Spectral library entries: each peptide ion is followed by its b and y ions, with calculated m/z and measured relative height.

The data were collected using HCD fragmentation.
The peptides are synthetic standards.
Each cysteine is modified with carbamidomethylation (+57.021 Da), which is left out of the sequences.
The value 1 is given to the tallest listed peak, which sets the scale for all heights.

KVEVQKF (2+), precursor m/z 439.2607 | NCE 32
-----
166.086	1.00 y1
294.181	0.90 y2
650.351	0.57 y5
422.240	0.38 y3
584.340	0.38 b5
357.213	0.33 b3
749.419	0.29 y6
456.282	0.24 b4
521.308	0.19 y4
712.435	0.19 b6
228.171	0.14 b2
-----

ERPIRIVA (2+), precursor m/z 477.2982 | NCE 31
-----
668.445	1.00 y6
412.777	0.95 y7 2+
286.151	0.28 b2
326.698	0.20 b5 2+
432.774	0.15 b7 2+
383.240	0.12 b6 2+
334.726	0.11 y6 2+
189.123	0.07 y2
571.393	0.05 y5
-----

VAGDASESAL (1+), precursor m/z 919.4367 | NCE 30
-----
343.161	1.00 b4
414.198	0.67 b5
630.273	0.65 b7
171.113	0.48 b2
501.230	0.44 b6
788.342	0.43 b9
290.171	0.37 y3
717.305	0.35 b8
506.246	0.18 y5
203.139	0.16 y2
132.102	0.09 y1
-----

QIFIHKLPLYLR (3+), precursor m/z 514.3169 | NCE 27
-----
661.403	1.00 y5
331.205	0.51 y5 2+
520.324	0.36 y8 2+
650.400	0.35 y10 2+
451.266	0.18 y3
774.487	0.16 y6
564.350	0.12 y4
451.795	0.08 y7 2+
576.866	0.08 y9 2+
242.150	0.05 b2
387.747	0.05 y6 2+
706.942	0.05 y11 2+
902.582	0.05 y7
175.119	0.04 y1
288.203	0.03 y2
440.774	0.03 b7 2+
389.218	0.02 b3
384.232	0.01 b6 2+
502.302	0.01 b4
880.540	0.01 b7
-----

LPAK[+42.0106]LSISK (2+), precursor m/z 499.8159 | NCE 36
-----
443.274	1.00 y8 2+
788.488	0.40 y7
234.145	0.29 y2
434.261	0.24 y4
452.287	0.22 b4
717.451	0.21 y6
547.345	0.19 y5
885.540	0.17 y8
147.113	0.15 y1
211.144	0.08 b2
347.229	0.06 y3
652.403	0.05 b6
565.371	0.02 b5
282.181	0.01 b3
359.229	0.01 y6 2+
394.747	0.01 y7 2+
-----

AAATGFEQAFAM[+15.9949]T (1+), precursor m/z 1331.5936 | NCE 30
-----
847.394	1.00 b9
776.357	0.89 b8
648.299	0.58 b7
519.256	0.51 b6
994.463	0.51 b10
485.206	0.32 y4
267.101	0.31 y2
1065.500	0.26 b11
372.188	0.24 b5
338.138	0.23 y3
684.302	0.21 y6
315.166	0.15 b4
556.244	0.15 y5
214.119	0.09 b3
143.081	0.08 b2
-----

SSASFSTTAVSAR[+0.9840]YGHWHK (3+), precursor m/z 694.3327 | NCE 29
-----
801.395	1.00 y14 2+
175.071	0.97 b2
827.395	0.88 y6
918.445	0.80 y16 2+
874.929	0.74 y15 2+
953.963	0.59 y17 2+
757.879	0.51 y13 2+
1142.549	0.46 y9
333.140	0.41 b4
664.331	0.38 y5
147.113	0.36 y1
1241.617	0.20 y10
246.108	0.18 b3
284.172	0.18 y2
707.355	0.18 y12 2+
656.831	0.17 y11 2+
607.310	0.15 y4
984.480	0.15 y7
-----